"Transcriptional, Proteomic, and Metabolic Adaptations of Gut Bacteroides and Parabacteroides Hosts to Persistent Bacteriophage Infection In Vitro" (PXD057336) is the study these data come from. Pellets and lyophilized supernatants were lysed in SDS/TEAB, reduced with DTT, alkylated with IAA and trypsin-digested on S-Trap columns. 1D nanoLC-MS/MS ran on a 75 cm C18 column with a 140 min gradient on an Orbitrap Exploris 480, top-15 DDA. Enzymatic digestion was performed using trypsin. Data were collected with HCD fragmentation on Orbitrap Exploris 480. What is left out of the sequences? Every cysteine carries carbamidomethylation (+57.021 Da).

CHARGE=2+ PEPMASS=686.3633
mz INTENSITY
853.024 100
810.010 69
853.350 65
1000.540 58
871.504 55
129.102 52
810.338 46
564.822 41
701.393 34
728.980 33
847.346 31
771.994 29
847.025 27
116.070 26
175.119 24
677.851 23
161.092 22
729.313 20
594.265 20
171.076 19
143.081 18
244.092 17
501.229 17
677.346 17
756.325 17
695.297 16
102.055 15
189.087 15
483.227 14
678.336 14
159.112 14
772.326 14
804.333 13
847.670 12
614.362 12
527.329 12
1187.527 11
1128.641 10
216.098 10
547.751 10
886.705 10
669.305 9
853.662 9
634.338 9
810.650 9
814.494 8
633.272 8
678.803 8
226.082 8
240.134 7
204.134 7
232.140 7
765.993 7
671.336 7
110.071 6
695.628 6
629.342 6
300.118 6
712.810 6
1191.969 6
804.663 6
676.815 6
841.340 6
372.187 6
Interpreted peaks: y1 +R (175.119), y2 +G (232.140), y5 +PVV (527.329), y6 +S (614.362), y7 +S (701.393), y9 +GL (871.504), y10 +E (1000.540), y11 +K (1128.641), y11++ (564.822), y12++ +E (629.342), b2 +NE (244.092), b3 +K (372.187), b4 +E (501.229), b6 +GL (671.336), b2-H2O (226.082), a2 (216.098), p-NH3++ (677.851), imm(E) (102.055)
Leading candidate: NEKEGLSSPVVGR, probability 99%
Modified residues: none | Explained intensity: 29% | Bond coverage: 9 of 12 | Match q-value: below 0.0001 | Neutral mass: 1370.712 Da